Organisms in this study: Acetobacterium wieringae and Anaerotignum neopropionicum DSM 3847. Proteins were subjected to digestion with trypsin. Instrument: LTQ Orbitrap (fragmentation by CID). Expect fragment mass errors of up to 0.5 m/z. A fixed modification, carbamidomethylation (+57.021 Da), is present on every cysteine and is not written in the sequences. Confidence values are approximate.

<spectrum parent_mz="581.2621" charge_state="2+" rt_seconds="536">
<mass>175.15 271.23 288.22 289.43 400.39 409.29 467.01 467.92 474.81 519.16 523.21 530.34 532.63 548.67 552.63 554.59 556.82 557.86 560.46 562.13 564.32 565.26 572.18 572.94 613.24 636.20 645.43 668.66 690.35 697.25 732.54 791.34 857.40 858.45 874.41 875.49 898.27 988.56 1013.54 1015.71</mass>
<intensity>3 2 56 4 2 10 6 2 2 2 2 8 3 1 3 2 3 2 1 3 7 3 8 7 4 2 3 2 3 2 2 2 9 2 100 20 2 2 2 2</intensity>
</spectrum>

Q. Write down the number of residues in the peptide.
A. Number of residues: 9.

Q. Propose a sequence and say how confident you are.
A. NDDEREDIR (95%)

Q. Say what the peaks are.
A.
m/z 175.15: y1
m/z 288.22: y2
m/z 409.29: y6++
m/z 467.01: y7++
m/z 572.18: p-H2O++
m/z 613.24: b5-NH3
m/z 857.40: b7-NH3
m/z 858.45: b7-NH3 iso1
m/z 874.41: b7
m/z 875.49: b7 iso1

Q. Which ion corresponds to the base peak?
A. The peak at m/z 874.41 comes from b7, that is, the first 7 residues (NDDERED), charge 1+.

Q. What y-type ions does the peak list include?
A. y1, y2, y6 and y7.